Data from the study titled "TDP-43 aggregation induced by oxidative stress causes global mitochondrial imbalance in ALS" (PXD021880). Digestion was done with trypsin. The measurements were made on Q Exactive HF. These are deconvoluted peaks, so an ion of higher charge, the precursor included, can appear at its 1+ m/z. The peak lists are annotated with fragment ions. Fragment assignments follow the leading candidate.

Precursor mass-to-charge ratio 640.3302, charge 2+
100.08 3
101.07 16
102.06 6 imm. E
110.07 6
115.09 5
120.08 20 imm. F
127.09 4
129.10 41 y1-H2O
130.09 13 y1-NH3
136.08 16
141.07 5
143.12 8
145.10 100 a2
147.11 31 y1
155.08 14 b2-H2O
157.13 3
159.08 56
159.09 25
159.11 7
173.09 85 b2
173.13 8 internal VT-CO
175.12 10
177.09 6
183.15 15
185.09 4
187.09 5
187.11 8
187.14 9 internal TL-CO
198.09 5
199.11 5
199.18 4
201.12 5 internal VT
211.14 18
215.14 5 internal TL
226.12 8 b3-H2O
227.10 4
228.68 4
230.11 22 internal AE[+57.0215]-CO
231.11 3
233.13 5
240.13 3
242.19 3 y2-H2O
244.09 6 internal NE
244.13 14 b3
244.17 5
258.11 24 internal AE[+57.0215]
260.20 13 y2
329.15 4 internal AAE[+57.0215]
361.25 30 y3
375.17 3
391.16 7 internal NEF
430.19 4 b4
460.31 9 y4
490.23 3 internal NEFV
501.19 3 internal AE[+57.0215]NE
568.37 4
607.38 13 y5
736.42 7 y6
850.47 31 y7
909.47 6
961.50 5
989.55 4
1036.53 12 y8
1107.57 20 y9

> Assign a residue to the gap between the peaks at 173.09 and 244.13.
Observed difference: 71.04. Matching residue: alanine (A). Residue mass: 71.04.

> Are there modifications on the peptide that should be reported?
Yes. Mods: carbamidomethylation on E4.

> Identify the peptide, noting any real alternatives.
TAAE[+57.0215]NEFVTLK
ID confidence: 90%

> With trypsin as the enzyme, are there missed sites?
Zero.

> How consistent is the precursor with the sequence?
From the calculated m/z, 640.3301, an error of +0.2 ppm follows.